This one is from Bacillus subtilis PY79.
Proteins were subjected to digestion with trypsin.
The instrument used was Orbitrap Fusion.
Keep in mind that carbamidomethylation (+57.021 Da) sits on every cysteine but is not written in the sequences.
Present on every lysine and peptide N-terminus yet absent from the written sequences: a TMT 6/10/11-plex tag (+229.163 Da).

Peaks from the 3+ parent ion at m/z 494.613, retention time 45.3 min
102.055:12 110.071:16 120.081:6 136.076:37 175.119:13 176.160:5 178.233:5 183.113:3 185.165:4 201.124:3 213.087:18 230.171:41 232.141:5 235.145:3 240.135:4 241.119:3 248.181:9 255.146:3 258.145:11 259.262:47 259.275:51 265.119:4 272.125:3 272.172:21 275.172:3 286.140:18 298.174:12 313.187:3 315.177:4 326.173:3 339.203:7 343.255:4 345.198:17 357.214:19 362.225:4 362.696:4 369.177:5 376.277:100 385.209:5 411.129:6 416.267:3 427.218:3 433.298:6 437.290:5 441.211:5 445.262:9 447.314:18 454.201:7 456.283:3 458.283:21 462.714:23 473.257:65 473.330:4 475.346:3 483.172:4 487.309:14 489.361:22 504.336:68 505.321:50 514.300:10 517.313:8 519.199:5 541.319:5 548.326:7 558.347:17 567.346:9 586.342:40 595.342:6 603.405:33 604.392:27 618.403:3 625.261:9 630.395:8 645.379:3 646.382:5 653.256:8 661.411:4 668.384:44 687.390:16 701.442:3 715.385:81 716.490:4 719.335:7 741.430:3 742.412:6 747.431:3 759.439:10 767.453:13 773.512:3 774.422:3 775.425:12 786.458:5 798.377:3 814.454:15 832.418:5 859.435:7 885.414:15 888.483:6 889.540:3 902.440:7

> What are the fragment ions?
376.277 y1, 505.321 y2, 668.384 y3, 767.453 y4, 345.198 b1, 473.257 b2, 586.342 b3, 715.385 b4, 814.454 b5, 487.309 y2-H2O, 445.262 a2, 558.347 a3, 687.390 a4, 786.458 a5, 102.055 imm. E, 136.076 imm. Y, 230.171 intact tag

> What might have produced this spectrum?
1. DQIEVYEK [near certain]

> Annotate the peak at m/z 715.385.
The peak at m/z 715.385 is assigned to b4, which represents the first 4 residues (DQIE), charge 1+.

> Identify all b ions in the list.
b1, b2, b3, b4 and b5.

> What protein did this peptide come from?
Uncharacterized protein YnfE (ynfE, Q45069), residues 36 to 43.